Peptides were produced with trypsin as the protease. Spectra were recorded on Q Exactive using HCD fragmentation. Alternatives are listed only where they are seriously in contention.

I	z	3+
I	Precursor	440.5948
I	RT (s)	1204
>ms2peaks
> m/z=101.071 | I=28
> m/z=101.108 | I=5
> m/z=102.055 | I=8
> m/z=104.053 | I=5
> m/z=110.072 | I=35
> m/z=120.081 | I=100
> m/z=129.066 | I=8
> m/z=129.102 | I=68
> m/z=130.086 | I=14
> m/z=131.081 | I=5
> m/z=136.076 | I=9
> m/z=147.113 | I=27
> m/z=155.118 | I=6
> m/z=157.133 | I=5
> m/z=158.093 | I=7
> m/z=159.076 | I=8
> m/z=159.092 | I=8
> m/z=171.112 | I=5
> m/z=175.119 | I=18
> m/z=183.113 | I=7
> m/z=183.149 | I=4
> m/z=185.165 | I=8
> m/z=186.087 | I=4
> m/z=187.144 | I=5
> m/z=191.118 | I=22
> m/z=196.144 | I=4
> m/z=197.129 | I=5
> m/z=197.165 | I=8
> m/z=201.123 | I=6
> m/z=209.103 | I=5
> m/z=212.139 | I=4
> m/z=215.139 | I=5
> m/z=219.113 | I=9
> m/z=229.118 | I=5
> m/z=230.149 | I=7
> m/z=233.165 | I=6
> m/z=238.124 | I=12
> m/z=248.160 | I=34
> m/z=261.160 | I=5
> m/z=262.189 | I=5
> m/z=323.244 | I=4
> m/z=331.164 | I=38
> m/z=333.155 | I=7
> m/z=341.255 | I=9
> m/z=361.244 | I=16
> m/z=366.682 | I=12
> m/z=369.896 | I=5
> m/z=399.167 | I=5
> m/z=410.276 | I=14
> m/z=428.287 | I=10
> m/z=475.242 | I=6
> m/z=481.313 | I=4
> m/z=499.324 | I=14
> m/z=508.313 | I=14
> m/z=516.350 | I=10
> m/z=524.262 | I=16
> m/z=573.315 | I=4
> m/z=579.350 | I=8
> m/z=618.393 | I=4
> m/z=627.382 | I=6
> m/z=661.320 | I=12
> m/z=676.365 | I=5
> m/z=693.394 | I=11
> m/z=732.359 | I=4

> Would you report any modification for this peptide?
None to report.

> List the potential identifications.
1. KVISAQNAFLTK	confident

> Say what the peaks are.
147.11,y(1)
248.16,y(2)
361.24,y(3)
508.31,y(4)
579.35,y(5)
693.39,y(6)
341.26,b(3)
428.29,b(4)
499.32,b(5)
627.38,b(6)
129.10,y(1)-H2O
130.09,y(1)-NH3
230.15,y(2)-H2O
676.37,y(6)-NH3
323.24,b(3)-H2O
410.28,b(4)-H2O
481.31,b(5)-H2O
101.11,a(1)
333.16,int(NAF)
101.07,immonium Q
120.08,immonium F

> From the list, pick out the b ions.
b3, b4, b5 and b6.

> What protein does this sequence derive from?
Penicillin-binding protein 1A (mrcA, B6EM36), residues 639 to 650.

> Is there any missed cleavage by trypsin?
Yes, 1: after K1.